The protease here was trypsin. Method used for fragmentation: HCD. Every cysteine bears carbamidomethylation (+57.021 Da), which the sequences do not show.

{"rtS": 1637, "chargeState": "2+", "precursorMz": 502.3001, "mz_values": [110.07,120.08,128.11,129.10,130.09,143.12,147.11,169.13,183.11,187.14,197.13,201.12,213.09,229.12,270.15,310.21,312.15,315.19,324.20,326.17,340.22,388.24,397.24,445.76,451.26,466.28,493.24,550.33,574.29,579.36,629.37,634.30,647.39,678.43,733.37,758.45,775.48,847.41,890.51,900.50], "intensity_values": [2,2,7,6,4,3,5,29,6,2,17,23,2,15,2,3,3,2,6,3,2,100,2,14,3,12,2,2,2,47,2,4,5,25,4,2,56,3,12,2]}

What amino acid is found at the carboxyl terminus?
K, lysine.

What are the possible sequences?
LDPVLYRK, firm

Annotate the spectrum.
y6++: 388.24
y6: 775.48
y4: 579.36
internal-PV-CO: 169.13
y5: 678.43
a2: 201.12
internal-PV: 197.13
b2: 229.12
y7++: 445.76
y3: 466.28
y7: 890.51
y1-H2O: 129.10
y1: 147.11
y1-NH3: 130.09
b3: 326.17
internal-DPV: 312.15
internal-PVL: 310.21
internal-DP: 213.09

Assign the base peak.
The annotation at m/z 388.24 is y6++, which stands for the last 6 residues (PVLYRK), charge 2+.

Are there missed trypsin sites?
1, namely after R7.

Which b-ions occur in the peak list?
b2 and b3.

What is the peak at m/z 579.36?
m/z 579.36 is due to y4, that is, the last 4 residues (LYRK), charge 1+.